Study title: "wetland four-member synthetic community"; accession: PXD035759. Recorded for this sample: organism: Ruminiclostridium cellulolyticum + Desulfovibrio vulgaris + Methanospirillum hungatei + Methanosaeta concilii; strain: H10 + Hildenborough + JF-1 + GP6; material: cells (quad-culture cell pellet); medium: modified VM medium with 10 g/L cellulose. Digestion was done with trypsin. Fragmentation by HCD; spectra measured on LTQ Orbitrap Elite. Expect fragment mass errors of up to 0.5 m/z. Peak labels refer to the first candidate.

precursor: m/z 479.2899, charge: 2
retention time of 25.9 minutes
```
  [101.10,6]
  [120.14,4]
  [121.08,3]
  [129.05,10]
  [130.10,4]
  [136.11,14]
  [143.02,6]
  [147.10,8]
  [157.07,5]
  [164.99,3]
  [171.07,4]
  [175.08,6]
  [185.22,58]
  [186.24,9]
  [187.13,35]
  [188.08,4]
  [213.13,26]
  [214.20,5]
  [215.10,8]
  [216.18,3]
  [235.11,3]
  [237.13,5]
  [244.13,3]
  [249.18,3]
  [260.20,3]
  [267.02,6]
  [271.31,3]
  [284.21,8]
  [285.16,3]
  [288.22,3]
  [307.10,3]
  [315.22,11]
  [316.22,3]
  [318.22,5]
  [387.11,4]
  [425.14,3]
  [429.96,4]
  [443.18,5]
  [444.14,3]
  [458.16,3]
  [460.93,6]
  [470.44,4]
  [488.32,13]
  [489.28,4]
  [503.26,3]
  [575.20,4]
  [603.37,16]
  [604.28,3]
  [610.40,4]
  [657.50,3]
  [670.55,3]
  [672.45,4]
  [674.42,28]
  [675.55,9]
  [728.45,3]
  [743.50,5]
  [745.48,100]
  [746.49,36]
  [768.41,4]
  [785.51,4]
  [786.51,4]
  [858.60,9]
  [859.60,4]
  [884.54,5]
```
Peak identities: 175.08 y1, 288.22 y2, 488.32 y4, 603.37 y5, 674.42 y6, 745.48 y7, 858.60 y8, 213.13 b2, 284.21 b3, 728.45 y7-17, 185.22 a2, 489.28 y4 13C, 604.28 y5 13C, 675.55 y6 13C, 746.49 y7 13C, 859.60 y8 13C
ID: VLAADTVLR
Estimated probability: 99%
Chemical formula: C42H76N12O13; Precursor error: -0.2 ppm; Species: Ruminiclostridium cellulolyticum; Order not shown by the fragments: T6-V7